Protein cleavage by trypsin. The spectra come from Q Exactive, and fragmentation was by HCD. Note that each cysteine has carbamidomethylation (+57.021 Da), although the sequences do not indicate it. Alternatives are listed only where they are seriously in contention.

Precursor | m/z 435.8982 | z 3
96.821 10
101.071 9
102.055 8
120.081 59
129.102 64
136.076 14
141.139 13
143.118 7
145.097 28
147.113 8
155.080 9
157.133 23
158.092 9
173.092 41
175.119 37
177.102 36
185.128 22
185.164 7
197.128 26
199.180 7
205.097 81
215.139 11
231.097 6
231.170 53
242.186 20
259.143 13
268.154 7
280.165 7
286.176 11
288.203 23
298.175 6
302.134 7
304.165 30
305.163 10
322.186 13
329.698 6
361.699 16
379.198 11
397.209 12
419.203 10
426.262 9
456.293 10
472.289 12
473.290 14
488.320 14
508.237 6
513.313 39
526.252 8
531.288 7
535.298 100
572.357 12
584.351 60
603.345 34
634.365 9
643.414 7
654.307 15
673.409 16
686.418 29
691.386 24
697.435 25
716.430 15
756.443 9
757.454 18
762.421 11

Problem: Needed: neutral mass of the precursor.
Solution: That works out to 1304.673 Da: (m/z − 1.00728) × 3.

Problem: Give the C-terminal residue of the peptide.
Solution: Arginine (R)

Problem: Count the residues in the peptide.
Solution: Its length is 12 residues.

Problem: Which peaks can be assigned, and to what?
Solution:
175.119 → y1
322.186 → y2
535.298 → y4
268.154 → y4^2
634.365 → y5
691.386 → y6
762.421 → y7
158.092 → y1-NH3
305.163 → y2-NH3
419.203 → y3-NH3
397.209 → b4-H2O
526.252 → b5-H2O
654.307 → b7-H2O
102.055 → a1
215.139 → a2
286.176 → a3
302.134 → int ATE
120.081 → imm F

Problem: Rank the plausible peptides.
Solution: ELATEAGVVNFR - 0.99

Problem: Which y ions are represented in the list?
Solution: y1, y2, y4, y5, y6 and y7.

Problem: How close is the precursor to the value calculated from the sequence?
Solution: The calculated value is m/z 435.8981, and the resulting error is +0.2 ppm.

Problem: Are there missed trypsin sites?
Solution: Count: 0.

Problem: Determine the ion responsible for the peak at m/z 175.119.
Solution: For m/z 175.119, the assignment is y1: the last residue (R), charge 1+.